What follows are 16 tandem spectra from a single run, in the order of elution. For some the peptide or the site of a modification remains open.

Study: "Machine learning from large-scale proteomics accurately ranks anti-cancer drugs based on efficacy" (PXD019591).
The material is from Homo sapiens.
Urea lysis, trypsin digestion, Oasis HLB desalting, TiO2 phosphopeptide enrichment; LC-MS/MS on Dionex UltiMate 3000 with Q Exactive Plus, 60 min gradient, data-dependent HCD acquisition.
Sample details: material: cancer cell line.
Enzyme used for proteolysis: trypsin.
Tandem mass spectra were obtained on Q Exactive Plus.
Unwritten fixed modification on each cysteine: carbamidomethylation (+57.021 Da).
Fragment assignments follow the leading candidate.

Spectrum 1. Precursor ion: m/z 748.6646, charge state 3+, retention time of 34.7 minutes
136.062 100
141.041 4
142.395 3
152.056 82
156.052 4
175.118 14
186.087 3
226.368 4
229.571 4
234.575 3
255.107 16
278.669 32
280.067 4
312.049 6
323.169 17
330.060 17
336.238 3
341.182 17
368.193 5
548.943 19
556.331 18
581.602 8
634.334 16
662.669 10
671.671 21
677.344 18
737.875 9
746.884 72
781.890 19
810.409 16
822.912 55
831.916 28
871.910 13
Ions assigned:
| m/z | ion |
|---|---|
| 175.118 | y1 +R |
| 556.331 | y4 +PQR |
| 278.669 | y4²⁺ |
| 186.087 | b2 +QG |
| 634.334 | y11-H3PO4²⁺ |
| 746.884 | y13-H3PO4²⁺ |
| 255.107 | b3-H2O |
| 368.193 | b4-H2O |
Peptide candidates:
- QGSITS[Phospho]PQANEQSVT[Phospho]PQRR	possible, 40%
- QGS[Phospho]ITSPQANEQSVT[Phospho]PQRR	unlikely, 20%
- QGSITS[Phospho]PQANEQS[Phospho]VTPQRR	unlikely, 15%
- QGS[Phospho]ITSPQANEQS[Phospho]VTPQRR	unlikely, 5%
Same sequence; the site is what is uncertain.
Protein match: Serine/arginine repetitive matrix protein 2 (SRRM2, Q9UQ35) | Protein positions: 852-870

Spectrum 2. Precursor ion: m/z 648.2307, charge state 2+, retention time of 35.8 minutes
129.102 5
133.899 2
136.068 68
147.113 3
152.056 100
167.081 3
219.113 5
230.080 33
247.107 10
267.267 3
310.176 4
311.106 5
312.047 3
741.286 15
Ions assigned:
| m/z | ion |
|---|---|
| 147.113 | y1 +K |
| 310.176 | y2 +Y |
| 741.286 | y5 +STY[Phospho] |
| 311.106 | b2 +YM[Oxidation] |
| 129.102 | y1-H2O |
| 247.107 | b2-CH4SO |
Peptide candidates:
- YM[Oxidation]EDSTY[Phospho]YK	unlikely, 35%
- YM[Oxidation]EDS[Phospho]TYYK	unlikely, 30%
- YM[Oxidation]EDST[Phospho]YYK	unlikely, 20%
Same sequence; the site is what is uncertain.
Protein match: Focal adhesion kinase 1 (PTK2, Q05397) | Protein positions: 570-578

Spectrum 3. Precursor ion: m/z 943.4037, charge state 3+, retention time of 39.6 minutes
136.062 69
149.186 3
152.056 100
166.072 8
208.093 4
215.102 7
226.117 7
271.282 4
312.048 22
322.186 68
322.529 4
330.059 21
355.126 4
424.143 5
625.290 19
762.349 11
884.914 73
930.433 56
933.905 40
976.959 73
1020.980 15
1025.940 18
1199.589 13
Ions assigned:
| m/z | ion |
|---|---|
| 322.186 | y2 +FR |
| 625.290 | y5 +TSD |
| 762.349 | y6 +H |
| 930.433 | y8 +PA |
| 933.905 | y16²⁺ |
| 1025.940 | y18²⁺ +PS |
| 215.102 | b2 +VD |
| 1199.589 | y11-H3PO4 |
| 884.914 | y16-H3PO4²⁺ |
| 976.959 | y18-H3PO4²⁺ |
| 226.117 | internal PQ |
Peptide candidates:
- VDSSTNSSPSPQQSESLS[Phospho]PAHTSDFR	likely, 75%
- VDSSTNSSPSPQQSES[Phospho]LSPAHTSDFR	unlikely, 10%
Same sequence; the site is what is uncertain.
Protein match: B-cell CLL/lymphoma 7 protein family member B (BCL7B, Q9BQE9) | Protein positions: 105-130

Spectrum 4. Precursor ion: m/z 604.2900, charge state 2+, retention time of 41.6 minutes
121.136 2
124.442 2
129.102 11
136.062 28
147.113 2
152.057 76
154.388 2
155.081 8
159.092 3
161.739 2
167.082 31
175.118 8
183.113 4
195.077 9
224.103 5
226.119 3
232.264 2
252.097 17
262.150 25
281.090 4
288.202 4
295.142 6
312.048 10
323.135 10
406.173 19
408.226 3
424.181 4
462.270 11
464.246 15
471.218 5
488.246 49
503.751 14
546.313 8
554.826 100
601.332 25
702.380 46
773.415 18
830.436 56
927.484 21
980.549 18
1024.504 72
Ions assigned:
| m/z | ion |
|---|---|
| 175.118 | y1 +R |
| 262.150 | y2 +S |
| 488.246 | y4 +PE |
| 601.332 | y5 +L |
| 702.380 | y6 +T |
| 773.415 | y7 +A |
| 830.436 | y8 +G |
| 927.484 | y9 +P |
| 464.246 | y9²⁺ |
| 281.090 | b2 +IS[Phospho] |
| 471.218 | y4-NH3 |
| 183.113 | b2-H3PO4 |
| 408.226 | b5-H3PO4 |
| 226.119 | internal PGA |
Peptide candidates:
- IS[Phospho]PGATLPESR	confident, 99%
Elemental formula: C48H83N14O20P | Protein match: RBBP8 N-terminal-like protein (RBBP8NL, Q8NC74) | Protein positions: 195-205

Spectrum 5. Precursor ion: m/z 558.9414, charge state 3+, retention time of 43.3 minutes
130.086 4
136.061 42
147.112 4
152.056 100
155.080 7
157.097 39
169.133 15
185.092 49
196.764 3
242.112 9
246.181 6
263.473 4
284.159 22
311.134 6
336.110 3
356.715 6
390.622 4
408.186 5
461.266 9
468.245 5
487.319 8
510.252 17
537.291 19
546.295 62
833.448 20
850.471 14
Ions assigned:
| m/z | ion |
|---|---|
| 147.112 | y1 +K |
| 246.181 | y2 +V |
| 487.319 | y4 +LQ |
| 356.715 | y6²⁺ +PQ |
| 185.092 | b2 +SP |
| 284.159 | b3 +V |
| 468.245 | b5 +PS |
| 130.086 | y1-NH3 |
| 157.097 | a2 |
| 242.112 | internal SPG |
Peptide candidates:
- SPVPSPGSSS[Phospho]PQLQVK	possible, 50%
- SPVPSPGSS[Phospho]SPQLQVK	unlikely, 20%
- SPVPSPGS[Phospho]SSPQLQVK	unlikely, 10%
- SPVPS[Phospho]PGSSSPQLQVK	unlikely, 5%
Same sequence; the site is what is uncertain.
Protein match: MICAL-like protein 1 (MICALL1, Q8N3F8) | Protein positions: 612-627

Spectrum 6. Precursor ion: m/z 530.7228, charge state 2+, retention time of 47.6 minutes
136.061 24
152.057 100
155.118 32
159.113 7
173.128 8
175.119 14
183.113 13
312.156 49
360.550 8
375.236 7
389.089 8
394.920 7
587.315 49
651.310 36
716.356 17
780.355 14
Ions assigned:
| m/z | ion |
|---|---|
| 175.119 | y1 +R |
| 375.236 | y3 +SL |
| 651.310 | y5 +EM[Oxidation] |
| 780.355 | y6 +E |
| 587.315 | y5-CH4SO |
| 716.356 | y6-CH4SO |
| 183.113 | b2-H3PO4 |
| 312.156 | b3-H3PO4 |
Peptide candidates:
- S[Phospho]LEEM[Oxidation]SLR	confident, 99%
Elemental formula: C39H70N11O19PS | Protein match: Unconventional myosin-XVIIIa (MYO18A, Q92614) | Protein positions: 35-42

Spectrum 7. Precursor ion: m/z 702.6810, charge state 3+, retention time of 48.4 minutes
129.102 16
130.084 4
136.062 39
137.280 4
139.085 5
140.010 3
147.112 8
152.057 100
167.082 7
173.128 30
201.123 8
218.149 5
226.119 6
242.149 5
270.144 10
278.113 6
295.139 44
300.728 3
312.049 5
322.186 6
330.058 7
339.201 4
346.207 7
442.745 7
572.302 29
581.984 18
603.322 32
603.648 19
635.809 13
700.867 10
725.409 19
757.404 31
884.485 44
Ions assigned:
| m/z | ion |
|---|---|
| 147.112 | y1 +K |
| 218.149 | y2 +A |
| 346.207 | y4 +GA |
| 572.302 | y6 +PE |
| 884.485 | y9 +PSK |
| 442.745 | y9²⁺ |
| 700.867 | y13²⁺ |
| 757.404 | y14²⁺ +L |
| 201.123 | b2 +SL |
| 129.102 | y1-H2O |
| 130.084 | y1-NH3 |
| 635.809 | y12-NH3²⁺ |
| 725.409 | y14-CH4SO²⁺ |
| 270.144 | b3-H3PO4 |
| 173.128 | a2 |
| 339.201 | internal PQL |
Peptide candidates:
- SLS[Phospho]PQLLQQM[Oxidation]PSKPEGAAK	probable, 95%
Elemental formula: C87H149N24O32PS | Protein match: SH3 and multiple ankyrin repeat domains protein 2 (SHANK2, Q9UPX8) | Protein positions: 444-462

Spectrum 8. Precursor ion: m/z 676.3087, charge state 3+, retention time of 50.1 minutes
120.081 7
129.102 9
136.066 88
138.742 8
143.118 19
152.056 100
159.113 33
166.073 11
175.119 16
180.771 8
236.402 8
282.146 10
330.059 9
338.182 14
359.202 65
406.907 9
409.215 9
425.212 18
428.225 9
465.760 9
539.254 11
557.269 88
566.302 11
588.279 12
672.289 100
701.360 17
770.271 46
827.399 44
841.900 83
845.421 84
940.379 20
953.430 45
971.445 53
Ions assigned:
| m/z | ion |
|---|---|
| 175.119 | y1 +R |
| 359.202 | y3 +PS |
| 770.271 | y6 +DES[Phospho] |
| 940.379 | y8 +GL |
| 338.182 | b3 +ISH |
| 425.212 | b4 +S |
| 701.360 | b6 +LY |
| 845.421 | b8 +SG |
| 428.225 | y4-H3PO4 |
| 557.269 | y5-H3PO4 |
| 672.289 | y6-H3PO4 |
| 971.445 | y9-H3PO4 |
| 827.399 | b8-H2O |
Peptide candidates:
- ISHSLYSGIEGLDES[Phospho]PSR	confident, 98%
Elemental formula: C83H132N23O34P | Protein match: Partitioning defective 3 homolog (PARD3, Q8TEW0) | Protein positions: 714-731

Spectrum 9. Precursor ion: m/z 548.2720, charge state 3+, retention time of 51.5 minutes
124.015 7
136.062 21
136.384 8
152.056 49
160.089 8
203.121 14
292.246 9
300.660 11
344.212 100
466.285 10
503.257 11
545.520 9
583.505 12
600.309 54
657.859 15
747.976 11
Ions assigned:
| m/z | ion |
|---|---|
| 503.257 | y5 |
| 600.309 | y6 +P |
| 300.660 | y6²⁺ |
| 657.859 | y14-H3PO4²⁺ |
| 203.121 | a2 |
Peptide candidates:
- MVPPVVVGS[Phospho]PPGSPSR	possible, 60%

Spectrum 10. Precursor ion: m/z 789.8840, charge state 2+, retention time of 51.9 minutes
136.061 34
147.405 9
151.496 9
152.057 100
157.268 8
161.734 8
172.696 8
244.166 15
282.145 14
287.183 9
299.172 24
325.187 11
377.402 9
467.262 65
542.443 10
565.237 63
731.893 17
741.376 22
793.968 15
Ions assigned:
| m/z | ion |
|---|---|
| 244.166 | y2 +PK |
| 565.237 | y5 +PGS[Phospho] |
| 299.172 | b3 +QGI |
| 467.262 | y5-H3PO4 |
| 282.145 | b3-NH3 |
Peptide candidates:
- QGIAVM[Oxidation]TPTVPGS[Phospho]PK	possible, 60%

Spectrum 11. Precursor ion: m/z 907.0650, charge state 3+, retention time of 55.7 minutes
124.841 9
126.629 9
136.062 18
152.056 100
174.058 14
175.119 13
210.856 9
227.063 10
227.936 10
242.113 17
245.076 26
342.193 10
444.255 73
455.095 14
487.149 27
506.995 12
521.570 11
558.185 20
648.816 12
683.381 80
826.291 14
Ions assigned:
| m/z | ion |
|---|---|
| 175.119 | y1 +R |
| 444.255 | y4 +PTA |
| 683.381 | y7 +PAA |
| 342.193 | y7²⁺ |
| 174.058 | b1 +[Acetyl]-M |
| 487.149 | b4-H2O |
| 558.185 | b5-H2O |
| 245.076 | internal ED |
Peptide candidates:
- [Acetyl]-MEDSASASLSSAAATGTSTST[Phospho]PAAPTAR	unlikely, 10%
- [Acetyl]-MEDS[Phospho]ASASLSSAAATGTSTSTPAAPTAR	unlikely, 10%
- [Acetyl]-MEDSASASLSSAAATGTS[Phospho]TSTPAAPTAR	unlikely, 10%
- [Acetyl]-MEDSASASLSSAAATGTSTS[Phospho]TPAAPTAR	unlikely, 5%
Same sequence; the site is what is uncertain.

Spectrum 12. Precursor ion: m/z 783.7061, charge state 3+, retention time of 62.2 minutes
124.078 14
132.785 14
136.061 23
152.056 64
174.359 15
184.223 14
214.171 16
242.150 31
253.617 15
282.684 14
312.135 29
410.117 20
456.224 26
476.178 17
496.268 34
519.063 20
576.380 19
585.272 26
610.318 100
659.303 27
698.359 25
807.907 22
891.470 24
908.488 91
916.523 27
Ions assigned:
| m/z | ion |
|---|---|
| 456.224 | y4 |
| 585.272 | y5 +E |
| 698.359 | y6 +L |
| 908.488 | y8 +PI |
| 659.303 | y11²⁺ +PMT[Phospho] |
| 242.150 | b2 +IQ |
| 891.470 | y8-NH3 |
| 496.268 | y9-H3PO4²⁺ |
| 610.318 | y11-H3PO4²⁺ |
Peptide candidates:
- IQQALTS[Phospho]PLPMT[Phospho]PILEGSHR	likely, 70%
- IQQALT[Phospho]SPLPMT[Phospho]PILEGSHR	unlikely, 15%
Same sequence; the site is what is uncertain.
Protein match: Phosphatase and actin regulator 4 (PHACTR4, Q8IZ21) | Protein positions: 421-440

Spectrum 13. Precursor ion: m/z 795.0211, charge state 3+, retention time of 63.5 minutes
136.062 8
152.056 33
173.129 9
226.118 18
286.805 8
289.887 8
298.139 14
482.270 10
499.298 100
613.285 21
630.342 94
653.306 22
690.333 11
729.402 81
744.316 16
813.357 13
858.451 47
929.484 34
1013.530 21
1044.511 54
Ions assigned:
| m/z | ion |
|---|---|
| 499.298 | y4 |
| 630.342 | y5 +M |
| 729.402 | y6 +V |
| 858.451 | y7 +E |
| 929.484 | y8 +A |
| 1044.511 | y9 +D |
| 482.270 | y4-NH3 |
| 744.316 | b7-H3PO4 |
| 226.118 | internal PQ |
| 298.139 | internal PAE |
| 613.285 | internal PAESLD |
Peptide candidates:
- ALGCCS[Phospho]LPAESLDAEVMPQVR	likely, 70%
- ALGCCSLPAES[Phospho]LDAEVMPQVR	unlikely, 20%
Same sequence; the site is what is uncertain.
Protein match: Paraneoplastic antigen-like protein 5 (PNMA5, Q96PV4) | Protein positions: 123-143

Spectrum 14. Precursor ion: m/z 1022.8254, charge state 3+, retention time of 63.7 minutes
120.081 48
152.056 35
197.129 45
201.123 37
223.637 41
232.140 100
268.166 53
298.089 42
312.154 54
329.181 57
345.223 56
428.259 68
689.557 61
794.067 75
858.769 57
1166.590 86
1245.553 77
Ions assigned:
| m/z | ion |
|---|---|
| 232.140 | y2 +GR |
| 345.223 | y3 +L |
| 223.637 | y4²⁺ +T |
| 1245.553 | y10 |
| 201.123 | b2 +TV |
| 329.181 | b3 +Q |
| 1166.590 | b12 |
| 428.259 | y4-H2O |
| 312.154 | b3-NH3 |
| 197.129 | internal PV |
| 268.166 | internal PVA |
Peptide candidates:
- TVQPVAMGPDGLPVDASSVSNNY[Phospho]IQTLGR	likely, 75%
- TVQPVAMGPDGLPVDASSVSNNYIQT[Phospho]LGR	unlikely, 10%
Same sequence; the site is what is uncertain.
Protein match: Catenin delta-1 (CTNND1, O60716) | Protein positions: 152-180

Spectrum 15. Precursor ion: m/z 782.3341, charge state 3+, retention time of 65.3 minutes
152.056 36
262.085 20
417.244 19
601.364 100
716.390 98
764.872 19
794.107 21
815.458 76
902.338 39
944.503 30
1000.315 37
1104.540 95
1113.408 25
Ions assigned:
| m/z | ion |
|---|---|
| 417.244 | y3 +LER |
| 601.364 | y5 +AL |
| 716.390 | y6 +D |
| 815.458 | y7 +V |
| 944.503 | y8 +E |
| 1104.540 | y9 +C |
| 1000.315 | b8 |
| 1113.408 | b9 +I |
| 902.338 | b8-H3PO4 |
Peptide candidates:
- SNDRNS[Phospho]MDIQCEVDALLER	possible, 50%
- S[Phospho]NDRNSMDIQCEVDALLER	possible, 40%
Same sequence; the site is what is uncertain.
Protein match: Kinesin-like protein KIF23 (KIF23, Q02241) | Protein positions: 155-173

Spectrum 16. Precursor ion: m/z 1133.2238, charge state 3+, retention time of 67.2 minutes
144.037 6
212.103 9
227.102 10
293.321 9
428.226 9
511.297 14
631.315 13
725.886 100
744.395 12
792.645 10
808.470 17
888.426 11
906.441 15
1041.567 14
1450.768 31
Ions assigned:
| m/z | ion |
|---|---|
| 631.315 | y7 |
| 744.395 | y8 +L |
| 1041.567 | y11 +SPI |
| 1450.768 | y15 |
| 725.886 | y15²⁺ |
| 906.441 | b8 |
| 511.297 | b5-H3PO4 |
| 808.470 | b8-H3PO4 |
| 888.426 | b8-H2O |
| 212.103 | internal PN |
| 227.102 | internal PE |
Peptide candidates:
- RATS[Phospho]LPSIPNPFPELCSPPSQSPILGGPSSAR	possible, 40%
- RAT[Phospho]SLPSIPNPFPELCSPPSQSPILGGPSSAR	unlikely, 20%
Same sequence; the site is what is uncertain.